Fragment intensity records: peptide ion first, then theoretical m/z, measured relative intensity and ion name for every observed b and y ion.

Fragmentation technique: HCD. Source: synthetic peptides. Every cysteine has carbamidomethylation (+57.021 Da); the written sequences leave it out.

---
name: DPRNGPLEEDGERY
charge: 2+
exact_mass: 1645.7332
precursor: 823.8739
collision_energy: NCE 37
peak_list:
  182.08: 20  # y1
  338.18: 70  # y2
  524.25: 360  # y4
  639.27: 50  # y5
  717.83: 20  # y12 2+
  766.36: 999  # y13 2+
  768.32: 50  # y6
  897.36: 20  # y7
  1008.47: 200  # b9
  1107.50: 30  # y9
  1164.52: 50  # y10
  1278.56: 50  # y11

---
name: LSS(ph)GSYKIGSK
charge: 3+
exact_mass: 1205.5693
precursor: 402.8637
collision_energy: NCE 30
peak_list:
  147.11: 839  # y1
  201.12: 280  # b2
  234.14: 350  # y2
  291.17: 999  # y3
  348.21: 80  # y6 2+
  391.72: 160  # y7 2+
  404.25: 979  # y4
  420.23: 250  # y8 2+
  503.73: 80  # y9 2+
  532.35: 470  # y5
  695.41: 460  # y6
  782.44: 260  # y7
  839.46: 210  # y8

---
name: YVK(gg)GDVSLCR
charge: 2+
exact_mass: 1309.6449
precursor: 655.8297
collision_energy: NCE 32
peak_list:
  175.12: 50  # y1
  263.14: 70  # b2
  335.15: 60  # y2
  448.23: 50  # y3
  505.28: 170  # b3
  524.76: 390  # y8 2+
  535.27: 180  # y4
  562.30: 10  # b4
  574.30: 120  # y9 2+
  634.33: 280  # y5
  677.33: 10  # b5
  749.36: 150  # y6
  806.38: 999  # y7
  1048.52: 609  # y8
  1147.59: 30  # y9

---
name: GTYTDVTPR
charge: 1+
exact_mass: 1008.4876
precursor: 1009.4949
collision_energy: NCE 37
peak_list:
  175.12: 300  # y1
  272.17: 619  # y2
  322.14: 90  # b3
  373.22: 100  # y3
  423.19: 110  # b4
  472.29: 999  # y4
  538.21: 160  # b5
  587.31: 60  # y5
  637.28: 70  # b6

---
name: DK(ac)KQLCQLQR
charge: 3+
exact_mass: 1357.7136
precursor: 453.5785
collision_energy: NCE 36
peak_list:
  175.12: 859  # y1
  271.65: 80  # b4 2+
  286.14: 559  # b2
  303.18: 619  # y2
  414.23: 90  # b3
  416.26: 899  # y3
  528.78: 70  # b8 2+
  537.30: 70  # y8 2+
  542.29: 619  # b4
  544.32: 999  # y4
  622.35: 70  # y9 2+
  704.35: 839  # y5
  817.43: 529  # y6
  945.49: 250  # y7

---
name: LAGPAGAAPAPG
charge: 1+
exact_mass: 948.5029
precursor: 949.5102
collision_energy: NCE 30
peak_list:
  173.09: 965  # y2
  242.15: 68  # b3
  244.13: 114  # y3
  339.20: 148  # b4
  341.18: 624  # y4
  410.24: 182  # b5
  412.22: 511  # y5
  467.26: 204  # b6
  538.30: 829  # b7
  609.34: 999  # b8
  706.39: 272  # b9
  708.37: 91  # y9
  765.39: 261  # y10
  777.43: 534  # b10

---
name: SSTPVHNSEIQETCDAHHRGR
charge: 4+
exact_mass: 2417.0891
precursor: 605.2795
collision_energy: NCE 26
peak_list:
  175.07: 140  # b2
  263.15: 10  # y4 2+
  276.12: 20  # b3
  336.82: 10  # y8 3+
  367.20: 110  # y6 2+
  370.51: 30  # y9 3+
  413.52: 20  # y10 3+
  424.72: 30  # y7 2+
  456.21: 100  # y11 3+
  470.21: 60  # b9 2+
  493.90: 90  # y12 3+
  504.73: 140  # y8 2+
  526.75: 20  # b10 2+
  555.25: 400  # y9 2+
  590.78: 20  # b11 2+
  609.30: 20  # b6
  619.78: 839  # y10 2+
  649.63: 240  # y16 3+
  655.30: 20  # b12 2+
  682.65: 70  # y17 3+
  683.81: 939  # y11 2+
  715.00: 999  # y18 3+
  723.34: 30  # b7
  733.40: 30  # y6
  740.35: 280  # y12 2+
  748.67: 639  # b20 3+
  777.69: 80  # y20 3+
  804.87: 40  # y13 2+
  848.38: 80  # y14 2+
  905.41: 90  # y15 2+
  939.42: 250  # b9
  973.94: 60  # y16 2+
  1023.47: 20  # y17 2+
  1052.50: 90  # b10

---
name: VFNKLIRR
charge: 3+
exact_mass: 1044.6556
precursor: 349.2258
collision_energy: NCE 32
peak_list:
  175.12: 639  # y1
  247.14: 20  # b2
  279.20: 30  # y4 2+
  331.22: 50  # y2
  343.25: 190  # y5 2+
  358.23: 60  # b6 2+
  400.27: 529  # y6 2+
  444.30: 70  # y3
  473.80: 999  # y7 2+
  557.39: 110  # y4
  685.48: 40  # y5